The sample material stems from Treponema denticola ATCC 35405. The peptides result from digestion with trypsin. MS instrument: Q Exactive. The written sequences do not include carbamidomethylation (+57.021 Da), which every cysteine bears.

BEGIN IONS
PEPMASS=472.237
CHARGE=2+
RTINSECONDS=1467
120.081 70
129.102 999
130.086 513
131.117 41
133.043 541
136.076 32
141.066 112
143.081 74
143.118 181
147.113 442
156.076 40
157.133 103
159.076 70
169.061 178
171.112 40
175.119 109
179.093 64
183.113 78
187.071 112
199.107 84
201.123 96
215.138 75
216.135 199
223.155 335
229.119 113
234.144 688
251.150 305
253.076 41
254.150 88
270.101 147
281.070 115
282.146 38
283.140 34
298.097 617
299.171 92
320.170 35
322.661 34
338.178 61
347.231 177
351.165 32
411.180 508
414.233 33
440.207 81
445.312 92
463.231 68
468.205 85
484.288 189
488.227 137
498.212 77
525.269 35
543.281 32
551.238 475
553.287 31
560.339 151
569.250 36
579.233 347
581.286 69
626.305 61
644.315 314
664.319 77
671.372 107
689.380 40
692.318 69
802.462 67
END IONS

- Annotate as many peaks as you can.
  129.102 = y1-H2O, 130.086 = y1-NH3, 133.043 = imm(C(cam)), 147.113 = y1, 159.076 = a2, 169.061 = b2-H2O, 187.071 = b2, 216.135 = y2-H2O, 234.144 = y2, 282.146 = b3-H2O, 322.661 = y5 2+, 347.231 = y3, 411.180 = internal LCH, 463.231 = precursor-H2O 2+, 468.205 = internal GLCH, 484.288 = y4, 498.212 = internal CHIS, 579.233 = b5-H2O, 626.305 = y5-H2O, 644.315 = y5, 692.318 = b6-H2O

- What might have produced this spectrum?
  EGLCHISK, confident, 99%

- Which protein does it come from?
  Polyribonucleotide nucleotidyltransferase (pnp, Q73NW1), residues 646 to 653.

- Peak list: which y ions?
  y1, y2, y3, y4 and y5.

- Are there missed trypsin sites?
  None present.

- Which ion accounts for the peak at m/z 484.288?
  The ion observed at m/z 484.288 is y4. It represents the last 4 residues (HISK), charge 1+.